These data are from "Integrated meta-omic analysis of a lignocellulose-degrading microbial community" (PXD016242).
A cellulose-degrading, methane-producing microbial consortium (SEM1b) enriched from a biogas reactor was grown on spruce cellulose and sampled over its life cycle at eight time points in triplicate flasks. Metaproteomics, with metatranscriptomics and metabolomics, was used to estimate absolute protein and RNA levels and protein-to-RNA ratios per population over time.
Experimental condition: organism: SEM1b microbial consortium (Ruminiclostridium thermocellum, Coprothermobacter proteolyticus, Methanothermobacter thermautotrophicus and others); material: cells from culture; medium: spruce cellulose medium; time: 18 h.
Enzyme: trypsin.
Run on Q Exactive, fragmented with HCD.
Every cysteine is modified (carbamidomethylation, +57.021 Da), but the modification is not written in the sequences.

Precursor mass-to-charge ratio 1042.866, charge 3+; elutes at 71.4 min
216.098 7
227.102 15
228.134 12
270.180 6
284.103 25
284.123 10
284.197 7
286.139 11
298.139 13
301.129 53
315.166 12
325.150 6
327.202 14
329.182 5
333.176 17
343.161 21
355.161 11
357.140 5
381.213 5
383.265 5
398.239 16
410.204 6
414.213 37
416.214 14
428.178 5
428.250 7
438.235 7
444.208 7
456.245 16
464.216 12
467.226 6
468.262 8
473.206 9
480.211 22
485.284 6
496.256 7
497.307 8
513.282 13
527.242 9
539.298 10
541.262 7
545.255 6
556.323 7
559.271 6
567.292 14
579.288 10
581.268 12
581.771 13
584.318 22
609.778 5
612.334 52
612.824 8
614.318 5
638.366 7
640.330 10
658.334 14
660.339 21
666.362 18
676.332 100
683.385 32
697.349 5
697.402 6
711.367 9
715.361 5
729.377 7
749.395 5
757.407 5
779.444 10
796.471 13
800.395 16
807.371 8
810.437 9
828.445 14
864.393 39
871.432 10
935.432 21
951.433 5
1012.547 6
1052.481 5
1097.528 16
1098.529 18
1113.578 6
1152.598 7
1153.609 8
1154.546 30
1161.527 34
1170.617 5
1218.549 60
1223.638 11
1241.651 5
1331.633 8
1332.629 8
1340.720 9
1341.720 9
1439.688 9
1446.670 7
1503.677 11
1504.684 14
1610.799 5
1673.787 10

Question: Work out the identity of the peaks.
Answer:
m/z 333.176: y3 +EGK
m/z 480.211: y4 +M[+15.9949]
m/z 676.332: y6 +PV
m/z 807.371: y7 +M
m/z 864.393: y8 +G
m/z 935.432: y9 +A
m/z 1161.527: y11 +PE
m/z 581.268: y11^2
m/z 1218.549: y12 +G
m/z 609.778: y12^2
m/z 1331.633: y13 +I
m/z 1446.670: y14 +D
m/z 1503.677: y15 +G
m/z 1673.787: y17 +GL
m/z 301.129: b2 +WN
m/z 414.213: b3 +L
m/z 513.282: b4 +V
m/z 584.318: b5 +A
m/z 683.385: b6 +V
m/z 796.471: b7 +I
m/z 1012.547: b9 +TD
m/z 1170.617: b11 +GT
m/z 1241.651: b12 +A
m/z 1340.720: b13 +V
m/z 315.166: y3-18
m/z 416.214: y4-64
m/z 612.334: y6-64
m/z 800.395: y8-64
m/z 871.432: y9-64
m/z 1097.528: y11-64
m/z 1154.546: y12-64
m/z 1439.688: y15-64
m/z 284.103: b2-17
m/z 496.256: b4-17
m/z 567.292: b5-17
m/z 666.362: b6-17
m/z 779.444: b7-17
m/z 1152.598: b11-18
m/z 1223.638: b12-18
m/z 485.284: a4
m/z 556.323: a5
m/z 227.102: internal-PE
m/z 228.134: internal-NL
m/z 270.180: internal-VAV
m/z 284.123: internal-GPE
m/z 284.197: internal-LVA
m/z 286.139: internal-LGD
m/z 298.139: internal-PEA
m/z 327.202: internal-NLV
m/z 329.182: internal-GTAV
m/z 343.161: internal-GLGD
m/z 355.161: internal-GPEA
m/z 383.265: internal-LVAV
m/z 398.239: internal-NLVA
m/z 473.206: internal-PVM[+15.9949]E
m/z 581.771: y11^2 iso1
m/z 1098.529: y11-64 iso1
m/z 1153.609: b11-18 iso1
m/z 1332.629: y13 iso1
m/z 1341.720: b13 iso1
m/z 1504.684: y15 iso1

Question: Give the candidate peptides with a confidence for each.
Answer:
* WNLVAVITDGTAVLGLGDIGPEAGMPVM[+15.9949]EGK (very high)